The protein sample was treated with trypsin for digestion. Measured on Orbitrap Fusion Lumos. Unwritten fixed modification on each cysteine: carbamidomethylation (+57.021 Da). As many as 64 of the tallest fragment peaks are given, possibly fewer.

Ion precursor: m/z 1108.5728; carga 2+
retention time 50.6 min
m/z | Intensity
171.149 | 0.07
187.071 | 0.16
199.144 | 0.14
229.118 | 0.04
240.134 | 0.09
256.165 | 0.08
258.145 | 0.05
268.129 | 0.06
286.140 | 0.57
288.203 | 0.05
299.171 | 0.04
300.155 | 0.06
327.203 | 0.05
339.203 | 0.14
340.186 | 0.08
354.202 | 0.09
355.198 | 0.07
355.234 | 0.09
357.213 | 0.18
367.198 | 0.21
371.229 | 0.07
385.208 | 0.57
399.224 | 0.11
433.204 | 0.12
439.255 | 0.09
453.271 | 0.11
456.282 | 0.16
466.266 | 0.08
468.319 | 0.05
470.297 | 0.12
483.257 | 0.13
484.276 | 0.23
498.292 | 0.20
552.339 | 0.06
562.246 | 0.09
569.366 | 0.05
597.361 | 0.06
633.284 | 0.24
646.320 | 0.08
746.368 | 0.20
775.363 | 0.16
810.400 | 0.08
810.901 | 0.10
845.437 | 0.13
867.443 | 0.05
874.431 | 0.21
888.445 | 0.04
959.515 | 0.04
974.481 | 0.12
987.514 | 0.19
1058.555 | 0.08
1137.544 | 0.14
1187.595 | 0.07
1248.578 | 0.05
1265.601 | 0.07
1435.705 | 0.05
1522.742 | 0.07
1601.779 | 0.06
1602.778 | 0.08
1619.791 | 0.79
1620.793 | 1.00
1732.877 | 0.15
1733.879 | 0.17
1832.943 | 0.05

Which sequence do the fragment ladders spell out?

The precursor has m/z 1108.5728 and charge 2+, which gives a neutral mass of 2215.131 Da.

y-ion series, C-terminus onward, starting at 19.018 (water plus a proton):
y? 433.204: +414.186 = a gap, not read here
y? 562.246: +129.042 = E
y? 633.284: +71.038 = A
y? 746.368: +113.084 = L/I
y? 845.437: +99.069 = V
y? 974.481: +129.044 = E
y? 1137.544: +163.063 = Y
y? 1265.601: +128.057 = Q
y? 1435.705: +170.104 = possibly A + V, or G + L/I
y? 1522.742: +87.037 = S
y? 1619.791: +97.049 = P
y? 1732.877: +113.086 = L/I
Subtract the last y ion from the whole peptide (MH+): 483.26 = a gap, not read here

Stepping through the b ions from the N-terminus, beginning from a proton (1.007):
b? 187.071: +186.064 = possibly W, or A + D, or E + G
b? 286.140: +99.069 = V
b? 385.208: +99.068 = V
b? 484.276: +99.068 = V
b? 597.361: +113.085 = L/I

Putting the steps together: {186.064}VVVLPS{170.104}QYEVLAE{414.186}. This is not a full sequence. Each L may be isoleucine.

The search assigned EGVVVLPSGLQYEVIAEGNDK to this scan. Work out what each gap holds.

EG accounts for the 186.064 gap (calc. 186.064).
GL accounts for the 170.104 gap (calc. 170.106).
GNDK accounts for the 414.186 gap (calc. 414.186).
The whole peptide comes to 2215.137 Da, against 2215.131 measured.

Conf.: secure
Peak assignments:
- 433.204: y4
- 562.246: y5
- 633.284: y6
- 746.368: y7
- 845.437: y8
- 974.481: y9
- 1137.544: y10
- 1265.601: y11
- 1435.705: y13
- 1522.742: y14
- 1619.791: y15
- 810.400: y15++
- 1732.877: y16
- 187.071: b2
- 286.140: b3
- 385.208: b4
- 484.276: b5
- 597.361: b6
- 1248.578: y11-NH3
- 1601.779: y15-H2O
- 1602.778: y15-NH3
- 268.129: b3-H2O
- 367.198: b4-H2O
- 466.266: b5-H2O
- 258.145: a3
- 357.213: a4
- 456.282: a5
- 569.366: a6
- 171.149: internal-VV-CO
- 199.144: internal-VV
- 229.118: internal-EV
- 256.165: internal-GVV
- 299.171: internal-GLQ
- 355.198: internal-LPSG
- 355.234: internal-GVVV
- 483.257: internal-PSGLQ
- 646.320: internal-PSGLQY
- 810.901: y15++ isotope
- 1620.793: y15 isotope
- 1733.879: y16 isotope